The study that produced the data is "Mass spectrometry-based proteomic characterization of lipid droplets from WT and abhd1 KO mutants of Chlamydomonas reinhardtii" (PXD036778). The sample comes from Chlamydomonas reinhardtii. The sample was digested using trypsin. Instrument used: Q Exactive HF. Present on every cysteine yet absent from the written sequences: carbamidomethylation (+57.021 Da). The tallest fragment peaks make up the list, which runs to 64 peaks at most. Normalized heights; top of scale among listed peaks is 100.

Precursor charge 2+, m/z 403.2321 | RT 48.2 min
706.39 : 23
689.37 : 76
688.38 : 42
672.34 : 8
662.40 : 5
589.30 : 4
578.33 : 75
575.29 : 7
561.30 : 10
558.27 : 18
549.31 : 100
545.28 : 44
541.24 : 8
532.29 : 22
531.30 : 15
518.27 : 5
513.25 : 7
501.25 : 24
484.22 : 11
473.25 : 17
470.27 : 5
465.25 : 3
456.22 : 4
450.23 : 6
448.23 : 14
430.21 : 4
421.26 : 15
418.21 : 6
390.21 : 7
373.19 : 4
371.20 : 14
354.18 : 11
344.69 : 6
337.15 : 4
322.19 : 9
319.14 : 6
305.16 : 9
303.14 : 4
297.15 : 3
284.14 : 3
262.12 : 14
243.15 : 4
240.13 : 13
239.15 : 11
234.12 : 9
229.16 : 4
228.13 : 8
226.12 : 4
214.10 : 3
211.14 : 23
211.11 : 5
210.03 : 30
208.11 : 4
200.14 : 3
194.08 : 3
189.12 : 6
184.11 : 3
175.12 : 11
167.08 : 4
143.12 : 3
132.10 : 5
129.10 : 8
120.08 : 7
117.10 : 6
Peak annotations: F immonium at 120.08 | y1 at 132.10 | y2 at 189.12 | a2 at 200.14 | b2-NH3 at 211.11 | b2 at 228.13 | int(NFG) at 319.14 | int(QKN) at 371.20 | int(KNF) at 390.21 | y4 at 450.23 | b4 at 470.27 | int(QKNF) at 518.27 | y5-NH3 at 561.30 | y5 at 578.33 | y6-NH3 at 689.37 | y6 at 706.39
ID: VQKNFGL 0.99
Chemical formula: C37H60N10O10
Calculated monoisotopic mass: 804.4494 Da
Intensity explained: 31%
Bond coverage: 6 of 6
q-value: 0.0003
Protein: Mitochondrial substrate carrier protein (CHLRE_16g672650v5, A0A2K3CVN0)
Precursor neutral mass: 804.450 Da